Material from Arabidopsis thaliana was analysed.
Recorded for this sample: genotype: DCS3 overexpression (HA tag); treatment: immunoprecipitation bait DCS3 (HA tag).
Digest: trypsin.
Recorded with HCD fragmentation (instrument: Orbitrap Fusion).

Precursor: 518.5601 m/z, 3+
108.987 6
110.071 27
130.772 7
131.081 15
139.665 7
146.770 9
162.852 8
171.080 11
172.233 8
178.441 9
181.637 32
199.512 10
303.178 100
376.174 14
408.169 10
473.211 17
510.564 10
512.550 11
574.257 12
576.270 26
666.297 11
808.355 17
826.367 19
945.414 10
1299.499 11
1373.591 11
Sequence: GTM[Oxidation]TTTHS[Dehydrated]YTGDQR
Probability: 0.35
Neutral mass: 1552.658 Da
Peak labels:
110.071 immonium H
131.081 a2
303.178 y2
408.169 b8^2
473.211 y8^2
512.550 p-H2O^3
574.257 y10^2
576.270 y5
808.355 y7
945.414 y8